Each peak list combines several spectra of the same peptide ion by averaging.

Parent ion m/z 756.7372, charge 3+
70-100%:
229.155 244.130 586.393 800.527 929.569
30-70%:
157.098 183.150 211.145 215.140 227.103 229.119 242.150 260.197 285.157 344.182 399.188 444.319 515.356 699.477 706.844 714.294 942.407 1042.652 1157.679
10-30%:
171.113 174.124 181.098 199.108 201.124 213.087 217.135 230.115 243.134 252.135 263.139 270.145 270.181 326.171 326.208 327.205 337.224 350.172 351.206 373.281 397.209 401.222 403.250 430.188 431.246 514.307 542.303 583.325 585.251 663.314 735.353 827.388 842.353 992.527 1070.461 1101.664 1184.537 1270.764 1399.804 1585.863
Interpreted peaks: 260.197 -> y2 +LK | 373.281 -> y3 +L | 444.319 -> y4 +A | 515.356 -> y5 +A | 586.393 -> y6 +A | 699.477 -> y7 +L | 800.527 -> y8 +T | 929.569 -> y9 +E | 1042.652 -> y10 +L | 1157.679 -> y11 +D | 1270.764 -> y12 +L | 1399.804 -> y13 +E | 1585.863 -> y15 +GE | 992.527 -> y19++ | 157.098 -> b1 +(carb)-I | 285.157 -> b2 +Q | 252.135 -> int PTA-H2O | 270.145 -> int PTA | 326.171 -> int LET-H2O | 327.205 -> int LAAA | 344.182 -> int LET | 399.188 -> int PTAE | 585.251 -> int PTAEGE
Ranked matches:
  (carb)-IQPTAEGEELDLETLAAALLK (confidence 99%)
Modifications: carbamylation on the N-terminus
Formula: C99H166N24O36
Share of listed intensity explained: 44%
Cleavages seen: 15 of 20
Protein: ATP-dependent RNA helicase DeaD (deaD, P0A9P6)
Residues: 410-430
Taxon: Escherichia coli
Stretches of unproven order: P3-E6, G7-E8, L20-K21

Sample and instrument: In terms of species, the sample is from Escherichia coli. Ion dissociation was performed by HCD.